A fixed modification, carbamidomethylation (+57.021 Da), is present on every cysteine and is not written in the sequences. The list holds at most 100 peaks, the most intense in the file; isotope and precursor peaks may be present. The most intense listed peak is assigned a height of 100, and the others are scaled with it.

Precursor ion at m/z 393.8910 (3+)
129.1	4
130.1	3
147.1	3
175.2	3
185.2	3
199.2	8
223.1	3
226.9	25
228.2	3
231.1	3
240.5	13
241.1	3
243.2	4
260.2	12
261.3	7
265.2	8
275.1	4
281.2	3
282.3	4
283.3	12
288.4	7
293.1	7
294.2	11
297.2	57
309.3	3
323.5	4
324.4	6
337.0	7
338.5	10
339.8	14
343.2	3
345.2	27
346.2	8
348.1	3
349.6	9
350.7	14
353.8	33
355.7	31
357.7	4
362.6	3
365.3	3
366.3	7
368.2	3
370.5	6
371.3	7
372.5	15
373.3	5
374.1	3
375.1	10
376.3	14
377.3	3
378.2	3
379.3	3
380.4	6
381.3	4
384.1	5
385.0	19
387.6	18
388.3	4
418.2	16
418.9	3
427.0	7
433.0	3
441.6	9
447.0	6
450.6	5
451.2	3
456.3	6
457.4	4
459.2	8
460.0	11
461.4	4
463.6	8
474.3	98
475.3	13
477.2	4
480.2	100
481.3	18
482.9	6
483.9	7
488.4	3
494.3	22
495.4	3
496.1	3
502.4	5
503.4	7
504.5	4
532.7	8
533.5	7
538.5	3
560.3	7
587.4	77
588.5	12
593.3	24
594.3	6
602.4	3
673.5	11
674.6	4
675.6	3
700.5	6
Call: DRAHILEGLR
Confidence in the match: 0.99
Other contenders: none close
PTMs: none; Formula: C50H86N18O15; Calculated monoisotopic mass: 1178.6520 Da
Fragment annotation:
- 480.2: b4
- 474.3: y4
- 587.4: y5
- 297.2: b5^2
- 353.8: b6^2
- 355.7: y9^3
- 345.2: y3
- 593.3: b5
- 494.3: b9-H2O^2
- 481.3: b4+i
- 418.2: b7^2
- 350.7: y6^2
- 475.3: y4+i
- 588.5: y5+i
- 294.2: y5^2
- 700.5: y6
- 594.3: b5+i
- 343.2: b3
- 175.2: y1

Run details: Sample from Staphylococcus aureus subsp. aureus str. Newman. Experimental condition: strain: Newman; material: cells; medium: chemically defined medium without methionine; treatment: methionine addition after methionine deprivation; dose: 10 mM methionine; time: 60 min after methionine addition; method: Orbitrap Elite, label-free. The proteins were cleaved with trypsin. The method of fragmentation was CID. Expect fragment mass errors of up to 0.5 m/z.